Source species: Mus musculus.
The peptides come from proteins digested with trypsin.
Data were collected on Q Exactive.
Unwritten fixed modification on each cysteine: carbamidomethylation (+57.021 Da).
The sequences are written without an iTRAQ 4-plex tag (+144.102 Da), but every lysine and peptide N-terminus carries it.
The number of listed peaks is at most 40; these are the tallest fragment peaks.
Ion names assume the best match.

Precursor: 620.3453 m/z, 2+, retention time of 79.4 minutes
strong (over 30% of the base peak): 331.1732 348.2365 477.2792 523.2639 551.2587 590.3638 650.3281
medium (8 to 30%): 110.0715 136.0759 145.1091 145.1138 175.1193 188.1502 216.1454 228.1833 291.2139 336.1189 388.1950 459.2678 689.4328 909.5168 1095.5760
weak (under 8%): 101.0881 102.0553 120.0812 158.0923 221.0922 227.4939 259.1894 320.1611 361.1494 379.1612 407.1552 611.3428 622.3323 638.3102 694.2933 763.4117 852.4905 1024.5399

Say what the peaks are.
102.0553 -> E immonium | 136.0759 -> Y immonium | 145.1091 -> intact tag | 188.1502 -> a1 | 216.1454 -> b1 | 221.0922 -> internal GY | 291.2139 -> y1 | 320.1611 -> internal GYV | 331.1732 -> b2 | 336.1189 -> internal DGY | 348.2365 -> y2 | 388.1950 -> b3 | 459.2678 -> y3-H2O | 477.2792 -> y3 | 523.2639 -> a4 | 551.2587 -> b4 | 590.3638 -> y4 | 611.3428 -> precursor-H2O++ | 622.3323 -> a5 | 650.3281 -> b5 | 689.4328 -> y5 | 763.4117 -> b6 | 852.4905 -> y6 | 909.5168 -> y7 | 1024.5399 -> y8

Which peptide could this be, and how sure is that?
ADGYVLEGK
Est. probability: 0.99

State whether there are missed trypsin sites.
Missed sites: 0.

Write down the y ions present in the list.
y1, y2, y3, y4, y5, y6, y7 and y8.

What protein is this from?
Small ribosomal subunit protein eS8 (Rps8, P62242), residues 185 to 193.